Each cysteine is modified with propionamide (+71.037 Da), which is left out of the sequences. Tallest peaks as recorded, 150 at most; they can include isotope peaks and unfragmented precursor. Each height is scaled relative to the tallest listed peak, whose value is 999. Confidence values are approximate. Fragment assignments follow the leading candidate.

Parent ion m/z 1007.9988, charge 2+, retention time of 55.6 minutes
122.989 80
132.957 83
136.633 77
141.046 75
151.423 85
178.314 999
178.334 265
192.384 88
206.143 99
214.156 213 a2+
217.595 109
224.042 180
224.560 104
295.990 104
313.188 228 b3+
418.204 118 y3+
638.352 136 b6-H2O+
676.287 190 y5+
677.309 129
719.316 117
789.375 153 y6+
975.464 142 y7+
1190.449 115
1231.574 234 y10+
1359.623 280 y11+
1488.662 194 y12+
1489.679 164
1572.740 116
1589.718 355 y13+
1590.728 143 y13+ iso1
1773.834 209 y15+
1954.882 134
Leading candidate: QIALTEQGAQWLEENRE (prob. 0.99)
Theoretical neutral mass: 2013.9756 Da; Share of listed intensity explained: 45%; Bonds covered: 10 of 16; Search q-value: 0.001; Observed mass: 2013.983 Da; Specificity: one end was not made by the enzyme

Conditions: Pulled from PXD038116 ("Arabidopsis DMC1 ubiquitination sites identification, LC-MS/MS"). Conditions of this sample: organism: Arabidopsis thaliana; material: recombinant DMC1 protein purified from Escherichia coli; treatment: in vitro ubiquitination assay. Protease used: trypsin. Mass spectrometer: Orbitrap Fusion Lumos.